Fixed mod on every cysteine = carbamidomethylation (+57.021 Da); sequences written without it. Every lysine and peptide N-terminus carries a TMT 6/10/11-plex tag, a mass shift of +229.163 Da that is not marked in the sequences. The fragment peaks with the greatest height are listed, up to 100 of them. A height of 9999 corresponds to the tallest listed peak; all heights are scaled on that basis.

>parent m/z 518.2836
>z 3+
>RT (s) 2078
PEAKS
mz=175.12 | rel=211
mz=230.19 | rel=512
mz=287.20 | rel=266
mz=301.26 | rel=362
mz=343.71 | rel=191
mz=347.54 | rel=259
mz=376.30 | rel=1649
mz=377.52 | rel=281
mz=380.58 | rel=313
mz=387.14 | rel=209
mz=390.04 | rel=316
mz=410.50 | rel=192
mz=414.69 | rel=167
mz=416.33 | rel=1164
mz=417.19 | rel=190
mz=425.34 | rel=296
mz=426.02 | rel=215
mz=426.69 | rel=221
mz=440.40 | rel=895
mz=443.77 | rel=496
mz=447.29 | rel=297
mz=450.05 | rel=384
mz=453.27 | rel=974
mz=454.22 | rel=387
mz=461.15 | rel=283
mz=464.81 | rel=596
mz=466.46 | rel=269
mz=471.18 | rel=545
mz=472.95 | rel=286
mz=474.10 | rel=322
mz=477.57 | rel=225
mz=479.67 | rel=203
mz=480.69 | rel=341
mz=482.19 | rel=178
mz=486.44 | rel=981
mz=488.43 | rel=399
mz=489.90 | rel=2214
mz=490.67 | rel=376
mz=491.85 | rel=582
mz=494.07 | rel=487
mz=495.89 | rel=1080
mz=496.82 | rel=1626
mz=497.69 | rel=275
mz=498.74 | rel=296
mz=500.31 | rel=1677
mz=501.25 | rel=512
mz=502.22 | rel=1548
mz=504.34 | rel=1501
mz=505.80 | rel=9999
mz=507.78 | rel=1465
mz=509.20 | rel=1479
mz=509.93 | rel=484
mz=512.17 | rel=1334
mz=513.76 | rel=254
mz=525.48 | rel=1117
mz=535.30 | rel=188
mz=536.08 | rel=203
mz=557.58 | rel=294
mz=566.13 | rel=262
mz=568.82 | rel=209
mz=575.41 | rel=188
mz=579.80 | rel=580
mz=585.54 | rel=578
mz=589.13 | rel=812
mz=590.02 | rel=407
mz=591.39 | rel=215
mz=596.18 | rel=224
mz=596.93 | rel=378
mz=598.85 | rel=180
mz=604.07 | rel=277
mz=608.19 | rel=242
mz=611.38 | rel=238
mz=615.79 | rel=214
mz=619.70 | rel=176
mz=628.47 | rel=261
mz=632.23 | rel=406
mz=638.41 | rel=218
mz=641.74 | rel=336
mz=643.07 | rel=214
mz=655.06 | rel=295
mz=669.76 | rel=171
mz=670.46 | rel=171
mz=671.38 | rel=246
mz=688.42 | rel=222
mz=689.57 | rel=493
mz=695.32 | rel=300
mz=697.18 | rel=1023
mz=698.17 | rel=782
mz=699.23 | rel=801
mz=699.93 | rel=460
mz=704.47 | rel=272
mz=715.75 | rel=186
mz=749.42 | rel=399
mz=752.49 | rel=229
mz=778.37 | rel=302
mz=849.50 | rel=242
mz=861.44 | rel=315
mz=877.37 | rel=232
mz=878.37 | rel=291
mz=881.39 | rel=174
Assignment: GSPYGSAEAQK
Chance of being right: 0.90
Chemical formula: C62[13C]8H111N15[15N]2O22; Monoisotopic mass: 1551.8299 Da; Explained intensity: 20%; From protein: Discoidin, CUB and LCCL domain-containing protein 1 (DCBLD1, Q8N8Z6); Position in protein: 487-497; Species: Homo sapiens; Neutral mass: 1551.829 Da
Annotated peaks: b_1+ 287.20 | y_1+ 376.30 | b_7-H2O++ 416.33 | b_3-H2O+ 453.27 | b_3-H2O+ 13C 454.22 | y_2-H2O+ 486.44 | b_8++ 489.90 | y_2+ 504.34 | b_9++ 525.48 | b_10++ 589.13 | y_4+ 704.47 | b_6+ 778.37 | b_7+ 849.50

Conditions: The sample under study is from Homo sapiens. Recorded for this sample: fraction: 18. Proteins were subjected to digestion with trypsin. Instrument: Orbitrap Fusion Lumos (fragmentation by CID). Fragment m/z values are accurate only to about 0.5.